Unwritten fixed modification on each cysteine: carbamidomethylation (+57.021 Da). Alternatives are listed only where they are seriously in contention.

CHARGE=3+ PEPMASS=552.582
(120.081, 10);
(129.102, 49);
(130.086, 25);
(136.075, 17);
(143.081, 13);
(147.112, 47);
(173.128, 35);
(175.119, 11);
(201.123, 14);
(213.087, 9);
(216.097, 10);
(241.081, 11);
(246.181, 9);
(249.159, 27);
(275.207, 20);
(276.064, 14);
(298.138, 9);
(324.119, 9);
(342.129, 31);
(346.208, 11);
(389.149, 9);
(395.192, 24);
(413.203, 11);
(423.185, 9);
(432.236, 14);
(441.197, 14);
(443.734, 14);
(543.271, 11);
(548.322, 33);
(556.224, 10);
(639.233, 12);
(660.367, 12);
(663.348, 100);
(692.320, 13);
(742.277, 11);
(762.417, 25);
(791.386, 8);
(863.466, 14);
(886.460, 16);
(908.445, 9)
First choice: NTDQASMPENTVAQK with a sodium ion in place of a proton (+21.982 Da) (unlocalised)
Est. probability: 0.40
Fragment ions: 129.102 -> y1-H2O, 130.086 -> y1-NH3, 147.112 -> y1, 216.097 -> b2, 346.208 -> y3, 443.734 -> y8²⁺, 639.233 -> b6, 660.367 -> y6, 886.460 -> y8

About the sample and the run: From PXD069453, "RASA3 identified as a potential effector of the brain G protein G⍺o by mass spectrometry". Origin (species): Mus musculus. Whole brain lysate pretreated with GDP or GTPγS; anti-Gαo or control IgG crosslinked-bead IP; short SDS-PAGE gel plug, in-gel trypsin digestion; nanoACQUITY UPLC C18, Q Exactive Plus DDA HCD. Recorded for this sample: material: whole brain lysate immunoprecipitate; treatment: anti-Gαo IP, GTPγS; dose: 100 µM nucleotide; extract: gel plug in-gel tryptic digest. Cleaved with trypsin. Instrument: Q Exactive Plus (fragmentation by HCD).